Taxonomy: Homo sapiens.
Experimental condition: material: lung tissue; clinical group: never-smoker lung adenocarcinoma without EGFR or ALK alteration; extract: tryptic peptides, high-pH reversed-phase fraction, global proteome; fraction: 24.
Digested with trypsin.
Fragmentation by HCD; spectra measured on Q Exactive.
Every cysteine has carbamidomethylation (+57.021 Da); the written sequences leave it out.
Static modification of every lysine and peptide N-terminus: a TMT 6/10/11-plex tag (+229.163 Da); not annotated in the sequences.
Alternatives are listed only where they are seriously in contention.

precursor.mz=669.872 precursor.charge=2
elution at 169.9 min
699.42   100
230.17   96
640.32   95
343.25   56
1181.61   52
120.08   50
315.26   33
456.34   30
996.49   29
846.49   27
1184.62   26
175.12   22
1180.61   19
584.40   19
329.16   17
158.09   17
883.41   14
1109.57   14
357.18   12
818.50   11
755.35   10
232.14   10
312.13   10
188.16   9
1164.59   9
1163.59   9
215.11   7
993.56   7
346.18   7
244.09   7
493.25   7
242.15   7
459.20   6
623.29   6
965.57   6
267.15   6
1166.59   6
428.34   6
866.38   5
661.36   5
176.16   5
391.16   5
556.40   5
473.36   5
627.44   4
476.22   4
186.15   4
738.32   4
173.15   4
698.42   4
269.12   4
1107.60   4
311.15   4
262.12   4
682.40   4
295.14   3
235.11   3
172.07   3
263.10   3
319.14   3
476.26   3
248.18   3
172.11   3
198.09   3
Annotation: {"y1 +R": 175.12, "y2 +G": 232.14, "y3 +N": 346.18, "y4 +F": 493.25, "y5 +F": 640.32, "y6 +D": 755.35, "y7 +Q": 883.41, "y8 +L": 996.49, "b1 +L": 343.25, "b2 +L": 456.34, "b3 +Q": 584.40, "b4 +D": 699.42, "b5 +F": 846.49, "b6 +F": 993.56, "b7 +N": 1107.60, "y1-NH3": 158.09, "y2-NH3": 215.11, "y3-NH3": 329.16, "y4-NH3": 476.22, "y5-NH3": 623.29, "y6-NH3": 738.32, "y7-NH3": 866.38, "b4-NH3": 682.40, "a1": 315.26, "a2": 428.34, "a3": 556.40, "a5": 818.50, "a6": 965.57, "precursor-NH3^2+": 661.36, "internal-NG": 172.07, "internal-DF-CO": 235.11, "internal-LQ": 242.15, "internal-QD": 244.09, "internal-FN": 262.12, "internal-DF": 263.10, "internal-FF-CO": 267.15, "internal-FF": 295.14, "internal-FNG": 319.14, "internal-LQD": 357.18, "internal-QDF": 391.16, "imm(F)": 120.08, "whole tag": 230.17}
Peptide call: LLQDFFNGR
How sure: 99%
Runners-up: none
PTMs: only the fixed ones; Monoisotopic mass: 1337.7295 Da; Protein: Heat shock 70 kDa protein 1A (HSPA1A, P0DMV8); Residues: 349-357; Protein's organism: Homo sapiens; Observed mass: 1337.729 Da